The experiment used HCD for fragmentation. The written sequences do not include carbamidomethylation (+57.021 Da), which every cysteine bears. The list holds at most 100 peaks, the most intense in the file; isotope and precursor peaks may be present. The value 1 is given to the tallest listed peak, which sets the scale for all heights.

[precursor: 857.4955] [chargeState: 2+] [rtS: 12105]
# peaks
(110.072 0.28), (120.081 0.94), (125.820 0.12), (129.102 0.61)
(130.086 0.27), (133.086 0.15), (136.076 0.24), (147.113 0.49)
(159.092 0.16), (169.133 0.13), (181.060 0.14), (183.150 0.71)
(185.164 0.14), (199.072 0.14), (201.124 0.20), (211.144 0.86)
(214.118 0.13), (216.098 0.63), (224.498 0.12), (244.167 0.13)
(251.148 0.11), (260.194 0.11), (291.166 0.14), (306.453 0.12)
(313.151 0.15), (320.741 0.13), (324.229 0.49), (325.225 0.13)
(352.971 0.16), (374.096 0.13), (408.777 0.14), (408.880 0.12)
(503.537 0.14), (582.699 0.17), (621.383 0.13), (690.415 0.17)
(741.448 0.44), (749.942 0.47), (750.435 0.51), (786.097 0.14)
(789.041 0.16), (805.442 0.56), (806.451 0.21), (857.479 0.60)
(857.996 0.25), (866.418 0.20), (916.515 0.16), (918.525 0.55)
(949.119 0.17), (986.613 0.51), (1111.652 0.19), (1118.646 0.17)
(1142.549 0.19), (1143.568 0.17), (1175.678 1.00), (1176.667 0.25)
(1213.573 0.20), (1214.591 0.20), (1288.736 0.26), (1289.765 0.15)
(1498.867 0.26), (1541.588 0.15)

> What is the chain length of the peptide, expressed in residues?
Residue count: 16.

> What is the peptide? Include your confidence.
SQPLLGTVIDGM(ox)LLLK (confidence 99%)

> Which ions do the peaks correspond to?
1175.678: y11
216.098: b2
129.102: y1-H2O
805.442: y7
918.525: y8
147.113: y1
749.942: y14++
741.448: y14-NH3++
130.086: y1-NH3
1288.736: y12
1498.867: y14
806.451: y7 13C
1118.646: y10
690.415: y6
313.151: b3
199.072: b2-NH3
260.194: y2

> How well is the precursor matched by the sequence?
The calculated value is m/z 857.4946, and the resulting error is +1.1 ppm.

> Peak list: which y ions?
y1, y2, y6, y7, y8, y10, y11, y12 and y14.